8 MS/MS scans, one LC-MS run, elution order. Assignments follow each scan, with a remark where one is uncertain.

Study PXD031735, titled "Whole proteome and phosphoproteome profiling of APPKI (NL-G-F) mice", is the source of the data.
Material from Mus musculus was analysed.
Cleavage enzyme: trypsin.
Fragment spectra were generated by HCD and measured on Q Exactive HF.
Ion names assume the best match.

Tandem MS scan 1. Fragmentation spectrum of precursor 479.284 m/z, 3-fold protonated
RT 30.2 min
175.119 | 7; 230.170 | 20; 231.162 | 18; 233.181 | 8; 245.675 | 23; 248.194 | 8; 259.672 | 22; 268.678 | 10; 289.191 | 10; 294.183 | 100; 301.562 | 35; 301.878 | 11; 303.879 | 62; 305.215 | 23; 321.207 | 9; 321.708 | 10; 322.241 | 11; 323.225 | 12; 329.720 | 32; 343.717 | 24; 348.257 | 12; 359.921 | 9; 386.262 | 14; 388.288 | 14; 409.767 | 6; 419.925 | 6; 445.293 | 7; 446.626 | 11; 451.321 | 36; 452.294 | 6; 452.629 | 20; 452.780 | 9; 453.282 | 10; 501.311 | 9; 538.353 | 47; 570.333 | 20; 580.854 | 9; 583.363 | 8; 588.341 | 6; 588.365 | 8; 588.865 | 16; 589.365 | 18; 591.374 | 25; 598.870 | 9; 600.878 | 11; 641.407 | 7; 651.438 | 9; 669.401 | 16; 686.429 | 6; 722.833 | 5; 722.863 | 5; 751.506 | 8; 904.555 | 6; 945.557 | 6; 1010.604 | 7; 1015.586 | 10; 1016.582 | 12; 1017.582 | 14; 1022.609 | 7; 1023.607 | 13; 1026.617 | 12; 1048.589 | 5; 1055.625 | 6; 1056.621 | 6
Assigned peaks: b3-H3PO4++ at 294.183, y2+ at 538.353, y1+ at 451.321, b4-H3PO4++ at 343.717, intact tag at 305.215, b2++ at 259.672, b1++ at 231.162, y3+ at 651.438, b2-NH3+ at 501.311, b4-H3PO4+ at 686.429
Ranked matches:
#1 [TMTpro]-RGS[Phospho]VLSK[TMTpro] isolated at M+1, 90%
Formula: C47[13C]14H110N13[15N]4O19P; Explained intensity: 31%

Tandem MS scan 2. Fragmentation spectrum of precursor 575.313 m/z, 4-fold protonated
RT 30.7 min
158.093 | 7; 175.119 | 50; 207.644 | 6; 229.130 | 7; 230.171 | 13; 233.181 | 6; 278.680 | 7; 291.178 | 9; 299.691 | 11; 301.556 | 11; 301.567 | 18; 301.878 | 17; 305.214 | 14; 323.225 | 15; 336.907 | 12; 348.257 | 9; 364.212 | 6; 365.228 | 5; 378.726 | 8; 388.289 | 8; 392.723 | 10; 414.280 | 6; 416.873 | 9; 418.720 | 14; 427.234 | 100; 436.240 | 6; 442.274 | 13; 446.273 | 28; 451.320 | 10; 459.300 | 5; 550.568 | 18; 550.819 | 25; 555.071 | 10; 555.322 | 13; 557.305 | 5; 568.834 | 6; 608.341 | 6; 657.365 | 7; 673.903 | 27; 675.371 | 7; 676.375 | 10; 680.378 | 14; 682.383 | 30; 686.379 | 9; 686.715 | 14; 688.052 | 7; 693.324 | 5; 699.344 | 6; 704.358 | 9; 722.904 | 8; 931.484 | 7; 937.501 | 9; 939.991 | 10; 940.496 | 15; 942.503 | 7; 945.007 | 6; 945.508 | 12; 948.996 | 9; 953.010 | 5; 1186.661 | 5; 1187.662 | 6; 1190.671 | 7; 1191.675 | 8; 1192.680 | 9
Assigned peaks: b5-H3PO4++ at 427.234, y1+ at 175.119, y4+ at 446.273, y9++ at 673.903, precursor-H3PO4++++ iso1 at 550.819, precursor-H3PO4++++ at 550.568, intact tag at 305.214, b1+ at 442.274, b2++ at 299.691, b4++ at 392.723, y6+ at 704.358, b2-NH3++ at 291.178, y1-NH3+ at 158.093, y2-NH3+ at 229.130, b3++ at 364.212, a1+ at 414.280, y7++ at 568.834, y5-H2O+ at 557.305
Ranked matches:
#1 [TMTpro]-HREGS[Phospho]PLK[TMTpro]EESLAR isolated at M+1, 99%
Formula: C83[13C]14H164N25[15N]4O32P; Explained intensity: 44%; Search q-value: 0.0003

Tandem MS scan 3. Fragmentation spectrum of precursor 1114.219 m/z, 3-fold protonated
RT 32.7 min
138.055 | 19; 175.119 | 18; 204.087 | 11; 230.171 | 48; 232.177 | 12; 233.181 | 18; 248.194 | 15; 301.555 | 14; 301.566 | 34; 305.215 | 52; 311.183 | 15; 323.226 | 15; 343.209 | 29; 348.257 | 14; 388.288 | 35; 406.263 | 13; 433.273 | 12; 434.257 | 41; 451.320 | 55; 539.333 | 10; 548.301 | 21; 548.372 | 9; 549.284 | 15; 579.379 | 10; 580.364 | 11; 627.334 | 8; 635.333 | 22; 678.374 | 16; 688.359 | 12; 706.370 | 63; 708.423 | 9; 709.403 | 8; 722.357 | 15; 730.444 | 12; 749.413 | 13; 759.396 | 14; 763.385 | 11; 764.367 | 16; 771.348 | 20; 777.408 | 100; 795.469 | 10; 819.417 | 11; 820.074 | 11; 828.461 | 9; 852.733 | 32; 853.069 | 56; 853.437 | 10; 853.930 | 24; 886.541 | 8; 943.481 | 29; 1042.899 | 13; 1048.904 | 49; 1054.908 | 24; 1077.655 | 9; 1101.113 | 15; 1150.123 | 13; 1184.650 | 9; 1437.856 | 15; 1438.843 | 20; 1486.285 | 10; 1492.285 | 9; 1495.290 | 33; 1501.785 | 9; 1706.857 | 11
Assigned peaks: b5+ at 777.408, b4+ at 706.370, y1+ at 451.320, intact tag at 305.215, b1+ at 434.257, b7-H3PO4+ at 943.481, b3+ at 635.333, b2+ at 548.301, a4+ at 678.374, y7+ at 1437.856, int(PGR) at 311.183, y15-H3PO4++ at 1101.113, b5-H2O+ at 759.396, a1+ at 406.263, a5+ at 749.413, b4-H2O+ at 688.359, int(PAK[TMTpro]E) at 730.444, b14-H3PO4++ at 819.417, y2+ at 579.379, y3+ at 708.423, b10-H3PO4++ at 627.334
Ranked matches:
#1 [TMTpro]-ENSAAPS[Phospho]PGRPQ[Deamidated]SAS[Phospho]PAK[TMTpro]EEQK[TMTpro] isolated at M+1, 70%
#2 [TMTpro]-ENSAAPS[Phospho]PGRPQSAS[Phospho]PAK[TMTpro]EEQ[Deamidated]K[TMTpro] isolated at M+1, 15%

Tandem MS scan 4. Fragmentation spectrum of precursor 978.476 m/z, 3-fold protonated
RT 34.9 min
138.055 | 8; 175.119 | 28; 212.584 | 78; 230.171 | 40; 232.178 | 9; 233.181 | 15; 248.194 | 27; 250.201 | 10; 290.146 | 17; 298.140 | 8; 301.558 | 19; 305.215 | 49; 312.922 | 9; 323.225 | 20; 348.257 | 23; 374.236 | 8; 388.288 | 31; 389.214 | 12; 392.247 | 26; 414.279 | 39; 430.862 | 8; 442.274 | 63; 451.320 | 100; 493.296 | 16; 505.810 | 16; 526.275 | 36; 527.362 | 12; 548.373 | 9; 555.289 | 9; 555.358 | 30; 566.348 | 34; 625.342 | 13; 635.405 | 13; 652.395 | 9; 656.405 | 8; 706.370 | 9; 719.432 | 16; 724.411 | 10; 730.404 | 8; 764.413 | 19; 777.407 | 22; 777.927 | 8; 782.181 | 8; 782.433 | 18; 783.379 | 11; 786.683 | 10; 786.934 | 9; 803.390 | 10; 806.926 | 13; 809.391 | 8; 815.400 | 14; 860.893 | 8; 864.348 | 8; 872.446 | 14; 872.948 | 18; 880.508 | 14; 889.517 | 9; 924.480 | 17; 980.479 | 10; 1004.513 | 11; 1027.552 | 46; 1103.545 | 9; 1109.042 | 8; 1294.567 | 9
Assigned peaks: y1+ at 451.320, b1+ at 442.274, intact tag at 305.215, b6+ at 1027.552, a1+ at 414.279, y2+ at 566.348, b2+ at 555.358, y4-CH4SO+ at 764.413, a2+ at 527.362, int(PAE) at 298.140, b3+ at 656.405
Ranked matches:
#1 [TMTpro]-HLTQQDTRPAEQS[Phospho]LDM[Oxidation]DDK[TMTpro] isolated at M+1, 30%
#2 [TMTpro]-HLTQQDT[Phospho]RPAEQSLDM[Oxidation]DDK[TMTpro] isolated at M+1, 25%
#3 something unlisted, 45%
The doubt is over which residue is modified.

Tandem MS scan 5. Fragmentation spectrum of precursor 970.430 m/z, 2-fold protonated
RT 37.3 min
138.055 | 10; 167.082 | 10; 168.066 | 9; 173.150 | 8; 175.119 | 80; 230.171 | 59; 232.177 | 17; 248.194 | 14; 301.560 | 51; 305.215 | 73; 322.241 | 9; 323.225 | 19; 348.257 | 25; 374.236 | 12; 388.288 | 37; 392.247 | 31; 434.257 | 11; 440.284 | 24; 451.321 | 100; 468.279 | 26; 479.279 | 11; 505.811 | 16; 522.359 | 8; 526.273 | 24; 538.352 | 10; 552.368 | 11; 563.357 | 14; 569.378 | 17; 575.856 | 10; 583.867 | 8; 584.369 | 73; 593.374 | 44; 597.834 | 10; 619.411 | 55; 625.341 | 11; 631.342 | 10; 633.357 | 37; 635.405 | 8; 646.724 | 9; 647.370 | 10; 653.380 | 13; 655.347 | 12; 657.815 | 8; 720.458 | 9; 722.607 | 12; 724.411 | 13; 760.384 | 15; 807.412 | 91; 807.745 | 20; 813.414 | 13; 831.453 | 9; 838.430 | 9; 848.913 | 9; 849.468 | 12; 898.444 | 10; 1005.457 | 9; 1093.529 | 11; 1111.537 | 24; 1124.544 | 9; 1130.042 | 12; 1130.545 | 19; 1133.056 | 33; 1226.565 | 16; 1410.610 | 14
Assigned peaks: y1+ at 451.321, intact tag at 305.215, b1+ at 468.279, a1+ at 440.284, b3+ at 760.384, y3+ at 653.380, b2+ at 631.342
Ranked matches:
#1 [TMTpro]-YYEEDS[Phospho]DSDK[TMTpro] isolated at M+1, 40%
#2 something unlisted, 60%

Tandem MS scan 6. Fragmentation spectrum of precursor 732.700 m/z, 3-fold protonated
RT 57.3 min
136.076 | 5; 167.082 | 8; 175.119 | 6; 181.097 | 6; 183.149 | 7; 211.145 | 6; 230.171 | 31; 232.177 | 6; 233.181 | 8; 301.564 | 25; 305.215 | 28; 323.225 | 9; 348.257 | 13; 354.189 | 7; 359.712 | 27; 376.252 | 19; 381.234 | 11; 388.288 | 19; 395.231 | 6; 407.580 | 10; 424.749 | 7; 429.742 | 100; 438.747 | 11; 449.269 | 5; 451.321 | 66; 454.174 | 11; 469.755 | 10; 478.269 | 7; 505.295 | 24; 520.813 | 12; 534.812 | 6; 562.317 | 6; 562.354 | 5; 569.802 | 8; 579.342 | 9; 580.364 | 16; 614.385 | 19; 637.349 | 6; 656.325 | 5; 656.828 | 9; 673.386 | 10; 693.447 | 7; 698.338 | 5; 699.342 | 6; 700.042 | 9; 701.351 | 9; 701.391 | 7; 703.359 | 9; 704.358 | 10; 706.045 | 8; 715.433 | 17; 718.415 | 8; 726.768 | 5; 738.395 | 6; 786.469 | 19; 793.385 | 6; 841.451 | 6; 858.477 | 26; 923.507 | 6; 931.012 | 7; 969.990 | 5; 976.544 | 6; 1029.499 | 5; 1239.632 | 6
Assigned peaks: b6-H3PO4++ at 429.742, y1+ at 451.321, intact tag at 305.215, b4++ at 359.712, b6-H3PO4+ at 858.477, b2+ at 505.295, b1+ at 376.252, y4+ at 786.469, y2+ at 614.385, y3+ at 715.433, a1+ at 348.257, int(PLY[Phospho]) at 454.174, b9-H3PO4++ iso1 at 656.828, b4+ at 718.415, int(PL-CO) at 183.149, b7-H3PO4++ at 478.269, b4-NH3+ at 701.391, int(PL) at 211.145, b5++ at 395.231, b3+ at 562.317, y7+ at 1239.632, b8-H3PO4++ at 534.812, Imm-Y at 136.076, b9-H3PO4++ at 656.325, y5+ at 1029.499
Ranked matches:
#1 [TMTpro]-AEGRAS[Phospho]PLY[Phospho]ATYK[TMTpro] isolated at M+1, 99%
Formula: C80[13C]14H151N19[15N]4O32P2; Explained intensity: 56%; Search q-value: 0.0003

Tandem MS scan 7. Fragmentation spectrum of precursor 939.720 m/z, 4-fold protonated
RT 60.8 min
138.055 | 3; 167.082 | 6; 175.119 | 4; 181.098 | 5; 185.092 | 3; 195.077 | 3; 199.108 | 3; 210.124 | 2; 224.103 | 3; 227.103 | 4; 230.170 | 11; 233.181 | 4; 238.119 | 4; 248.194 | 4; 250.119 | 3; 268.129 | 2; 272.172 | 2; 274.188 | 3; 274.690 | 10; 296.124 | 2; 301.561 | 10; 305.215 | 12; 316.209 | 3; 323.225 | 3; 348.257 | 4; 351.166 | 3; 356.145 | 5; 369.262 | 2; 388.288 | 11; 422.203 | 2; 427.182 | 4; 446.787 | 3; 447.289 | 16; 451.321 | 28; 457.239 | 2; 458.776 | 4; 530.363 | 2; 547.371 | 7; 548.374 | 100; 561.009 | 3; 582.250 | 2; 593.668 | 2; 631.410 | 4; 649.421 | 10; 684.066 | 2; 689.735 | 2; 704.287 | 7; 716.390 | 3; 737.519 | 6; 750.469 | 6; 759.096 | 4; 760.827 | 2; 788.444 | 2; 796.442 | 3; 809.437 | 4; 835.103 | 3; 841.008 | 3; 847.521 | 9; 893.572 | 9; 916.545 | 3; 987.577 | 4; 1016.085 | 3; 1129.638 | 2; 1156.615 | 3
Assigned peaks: y2+ at 548.374, y1+ at 451.321, b3-H3PO4++ at 447.289, intact tag at 305.215, y3+ at 649.421, y2++ at 274.690, y5+ at 847.521, b3-H3PO4+ at 893.572, y4+ at 750.469, b1+ at 737.519, int(EPE) at 356.145, int(PT-H2O) at 181.098, y6-H3PO4++ at 458.776, y7-H3PO4+ at 987.577, int(PEEA) at 427.182, int(EP) at 227.103, y3-H2O+ at 631.410, int(PT) at 199.108, y3-H2O++ at 316.209, b7-H3PO4++ at 841.008, y6-H3PO4+ at 916.545, b1++ at 369.262, int(PK[TMTpro]EE) at 788.444, y2-H2O+ at 530.363, b7+++ at 593.668
Ranked matches:
#1 [TMTpro]-K[TMTpro]SS[Phospho]PK[TMTpro]EEVAS[Phospho]EPEEAAS[Phospho]PTTPK[TMTpro], 90%
#2 [TMTpro]-K[TMTpro]S[Phospho]SPK[TMTpro]EEVAS[Phospho]EPEEAAS[Phospho]PTTPK[TMTpro], 10%
The doubt is over which residue is modified.
Formula: C129[13C]28H262N29[15N]8O60P3; Explained intensity: 64%; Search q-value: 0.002

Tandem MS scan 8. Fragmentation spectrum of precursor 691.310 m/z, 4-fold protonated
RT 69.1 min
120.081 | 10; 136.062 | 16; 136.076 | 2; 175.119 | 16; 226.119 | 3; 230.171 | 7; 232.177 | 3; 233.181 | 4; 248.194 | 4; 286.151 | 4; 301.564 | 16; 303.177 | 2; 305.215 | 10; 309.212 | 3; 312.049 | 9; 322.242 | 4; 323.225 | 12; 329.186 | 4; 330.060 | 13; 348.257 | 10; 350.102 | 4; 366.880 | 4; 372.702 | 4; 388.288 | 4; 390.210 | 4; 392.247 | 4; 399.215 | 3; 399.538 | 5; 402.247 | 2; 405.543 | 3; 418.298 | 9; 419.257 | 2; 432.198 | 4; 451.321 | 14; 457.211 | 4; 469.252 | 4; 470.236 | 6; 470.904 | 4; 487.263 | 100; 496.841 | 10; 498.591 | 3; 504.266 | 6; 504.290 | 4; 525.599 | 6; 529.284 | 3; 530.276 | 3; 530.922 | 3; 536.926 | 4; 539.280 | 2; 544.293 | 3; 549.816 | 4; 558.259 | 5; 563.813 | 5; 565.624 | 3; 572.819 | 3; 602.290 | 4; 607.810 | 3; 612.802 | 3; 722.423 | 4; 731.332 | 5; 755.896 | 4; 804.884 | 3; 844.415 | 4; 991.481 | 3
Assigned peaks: y4+ at 487.263, y1+ at 175.119, Imm-F at 120.081, intact tag at 305.215, y4-NH3+ at 470.236, y6+ at 731.332, y7+ at 844.415, y4-H2O+ at 469.252, b6-H3PO4++ at 504.290, y3+ at 390.210, y2-NH3+ at 286.151, y5+ at 602.290, b7-H3PO4++ at 572.819, b2++ at 309.212, b7-H2O++ at 612.802, y8+ at 991.481, y2+ at 303.177
Ranked matches:
#1 [TMTpro]-RRS[Phospho]SSFHVS[Phospho]M[Oxidation]DFLEDPSQR isolated at M+1, 30%
#2 [TMTpro]-RRSS[Phospho]SFHVS[Phospho]M[Oxidation]DFLEDPSQR isolated at M+1, 30%
#3 [TMTpro]-RRSSS[Phospho]FHVS[Phospho]M[Oxidation]DFLEDPSQR isolated at M+1, 30%
The doubt is over which residue is modified.